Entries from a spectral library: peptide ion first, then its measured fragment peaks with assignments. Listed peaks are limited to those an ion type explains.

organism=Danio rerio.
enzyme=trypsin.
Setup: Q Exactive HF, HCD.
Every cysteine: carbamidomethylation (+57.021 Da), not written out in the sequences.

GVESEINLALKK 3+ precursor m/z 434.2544
1. 129.10(100) [a2]
2. 147.11(15) [y1]
3. 157.10(15) [b2]
4. 199.07(7) [internal-ES-H2O]
5. 217.08(9) [internal-ES]
6. 228.13(8) [internal-IN]
7. 275.21(6) [y2]
8. 388.29(5) [y3]
9. 459.33(10) [y4]
10. 508.31(8) [y9(2+)]
11. 563.83(12) [y10-H2O(2+)]
12. 572.41(6) [y5]
13. 686.46(17) [y6]
14. 799.54(8) [y7]
Conf.: 99%

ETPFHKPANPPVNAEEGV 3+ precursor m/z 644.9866
1. 110.07(11) [Imm-H]
2. 118.09(72) [y1]
3. 120.08(8) [Imm-F]
4. 157.10(11) [y2-H2O]
5. 169.06(10) [internal-EG-H2O]
6. 175.11(100) [y2]
7. 186.09(9) [internal-AN]
8. 187.07(9) [internal-EG]
9. 203.10(12) [a2]
10. 213.09(11) [b2-H2O]
11. 231.10(9) [b2]
12. 241.08(16) [internal-EE-H2O]
13. 259.09(12) [internal-EE]
14. 283.14(15) [internal-PAN]
15. 286.14(25) [y3-H2O]
16. 294.18(13) [internal-PPV]
17. 304.15(14) [y3]
18. 408.23(15) [internal-NPPV]
19. 479.26(16) [internal-PPVNA]
20. 594.28(13) [b5-H2O]
21. 612.28(9) [b5]
22. 649.34(15) [b12-H2O(2+)]
23. 658.35(23) [b12(2+)]
24. 706.36(11) [b13-H2O(2+)]
25. 706.86(24) [b13-NH3(2+)]
26. 715.37(22) [b13(2+)]
27. 715.87(25) [b13(2+) isotope]
28. 722.36(16) [b6-H2O]
29. 740.38(11) [b6]
30. 741.88(29) [b14-H2O(2+)]
31. 750.88(38) [b14(2+)]
32. 806.40(18) [b15-H2O(2+)]
33. 815.41(36) [b15(2+)]
34. 879.92(10) [b16(2+)]
35. 890.45(9) [b8-H2O]
36. 908.44(12) [b17(2+)]
37. 1004.49(12) [b9-H2O]
38. 1022.51(20) [b9]
Conf.: 99%

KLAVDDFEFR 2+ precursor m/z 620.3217
1. 120.08(96) [Imm-F]
2. 158.09(13) [y1-NH3]
3. 175.12(62) [y1]
4. 598.30(28) [y4]
5. 828.35(31) [y6]
6. 927.42(29) [y7]
7. 998.46(100) [y8]
8. 1111.54(50) [y9]
Conf.: 99%

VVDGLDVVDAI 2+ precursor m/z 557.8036
1. 132.10(100) [y1]
2. 171.15(54) [a2]
3. 199.15(30) [b2]
4. 203.14(47) [y2]
5. 286.14(35) [internal-DGL]
6. 314.17(28) [b3]
7. 371.19(10) [b4]
8. 385.21(36) [internal-VDGL]
9. 401.17(43) [internal-DGLD]
10. 456.28(18) [a5]
11. 484.28(22) [b5]
12. 581.29(14) [b6-H2O]
13. 599.30(88) [b6]
14. 698.37(57) [b7]
15. 912.46(12) [b9]
Conf.: 99%

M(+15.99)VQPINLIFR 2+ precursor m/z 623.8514
1. 120.08(42) [Imm-F]
2. 175.12(15) [y1]
3. 183.11(5) [b2-CH4SO]
4. 199.18(12) [internal-LI-CO]
5. 219.12(47) [a2]
6. 227.18(6) [internal-LI]
7. 228.13(4) [internal-VQ]
8. 247.11(18) [b2]
9. 311.17(18) [b3-CH4SO]
10. 322.19(5) [y2]
11. 357.16(4) [b3-H2O]
12. 375.17(21) [b3]
13. 435.27(5) [y3]
14. 662.40(9) [y5]
15. 775.49(4) [y6]
16. 872.54(100) [y7]
17. 983.57(10) [y8-NH3]
18. 1000.61(29) [y8]
Conf.: 99%